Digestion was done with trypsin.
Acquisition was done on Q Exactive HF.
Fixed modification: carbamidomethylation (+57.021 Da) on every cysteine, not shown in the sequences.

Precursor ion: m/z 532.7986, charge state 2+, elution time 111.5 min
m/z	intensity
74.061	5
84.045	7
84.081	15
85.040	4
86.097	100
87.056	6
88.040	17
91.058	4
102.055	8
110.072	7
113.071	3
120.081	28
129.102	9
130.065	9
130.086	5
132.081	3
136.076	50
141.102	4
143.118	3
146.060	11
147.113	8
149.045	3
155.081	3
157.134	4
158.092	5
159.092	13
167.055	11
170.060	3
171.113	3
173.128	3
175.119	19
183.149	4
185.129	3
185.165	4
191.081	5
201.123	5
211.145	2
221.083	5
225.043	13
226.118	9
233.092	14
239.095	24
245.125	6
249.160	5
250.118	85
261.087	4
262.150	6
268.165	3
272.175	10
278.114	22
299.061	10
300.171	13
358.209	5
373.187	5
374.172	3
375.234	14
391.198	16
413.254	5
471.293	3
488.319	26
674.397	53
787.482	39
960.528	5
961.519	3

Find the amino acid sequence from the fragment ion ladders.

Precursor: m/z 532.7986; charge: 2+; neutral mass: 1063.583 Da.

y-ion series, C-terminus onward, starting at 19.018 (water plus a proton):
y1 175.119: +156.101 = R
y2 262.150: +87.031 = S
y3 375.234: +113.084 = L/I
y4 488.319: +113.085 = L/I
y5 674.397: +186.078 = W
y6 787.482: +113.085 = L/I
Spacing between the final y ion and MH+: 277.11 = a gap that may be N + Y (this step gives no order)

The b series goes from the N-terminus, and its starting value is a proton (1.007):
b2 278.114: +277.107 = a gap that may be N + Y (this step gives no order)
b3 391.198: +113.084 = L/I

Partial sequence: (277.107 Da)LWLLSR. Any L could be I.

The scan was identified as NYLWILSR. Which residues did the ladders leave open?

- NY: calculated 277.106, observed 277.107
The peptide's calculated mass is 1063.581 Da.

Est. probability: 0.99
Interpreted peaks: imm. L/I at 86.097, a1 at 87.056, imm. Y at 136.076, y1-NH3 at 158.092, imm. W at 159.092, internal-LS-CO at 173.128, y1 at 175.119, internal-LS at 201.123, y2-NH3 at 245.125, a2 at 250.118, b2-NH3 at 261.087, y2 at 262.150, internal-LW-CO at 272.175, b2 at 278.114, internal-LW at 300.171, y3-NH3 at 358.209, b3-H2O at 373.187, b3-NH3 at 374.172, y3 at 375.234, b3 at 391.198, internal-LWI at 413.254, y4-NH3 at 471.293, y4 at 488.319, y5 at 674.397, y6 at 787.482